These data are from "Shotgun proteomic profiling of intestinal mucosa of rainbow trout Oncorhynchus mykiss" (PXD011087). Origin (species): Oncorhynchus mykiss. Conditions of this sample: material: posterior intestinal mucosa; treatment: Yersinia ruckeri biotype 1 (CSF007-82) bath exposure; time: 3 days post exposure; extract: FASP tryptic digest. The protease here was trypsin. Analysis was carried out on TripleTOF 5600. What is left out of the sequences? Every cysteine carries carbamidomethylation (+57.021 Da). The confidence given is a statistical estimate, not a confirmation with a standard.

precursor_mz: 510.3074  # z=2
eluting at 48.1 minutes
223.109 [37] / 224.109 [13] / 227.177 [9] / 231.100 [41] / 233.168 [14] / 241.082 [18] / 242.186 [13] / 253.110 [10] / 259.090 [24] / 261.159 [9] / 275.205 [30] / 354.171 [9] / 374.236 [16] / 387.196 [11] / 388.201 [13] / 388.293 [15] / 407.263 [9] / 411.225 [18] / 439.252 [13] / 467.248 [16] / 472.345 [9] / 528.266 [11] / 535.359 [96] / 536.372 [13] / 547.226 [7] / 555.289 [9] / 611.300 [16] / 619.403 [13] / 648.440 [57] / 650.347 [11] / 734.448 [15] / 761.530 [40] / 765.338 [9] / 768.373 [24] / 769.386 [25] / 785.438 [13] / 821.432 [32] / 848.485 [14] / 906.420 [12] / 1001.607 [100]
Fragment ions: 275.205 [y(2)], 388.293 [y(3)], 535.359 [y(4)], 648.440 [y(5)], 761.530 [y(6)], 259.090 [b(2)], 241.082 [b(2)-H2O], 354.171 [b(3)-H2O], 467.248 [b(4)-H2O], 231.100 [a(2)], 227.177 [int(LI)], 242.186 [int(LK)], 261.159 [int(IF)]
Best candidate: EELIFLKK
P(correct): 99%
Theoretical neutral mass: 1018.6063 Da | Precursor mass error: -5.9 ppm | Intensity explained: 44% | Bonds covered: 5 of 7 | Stretches of unproven order: none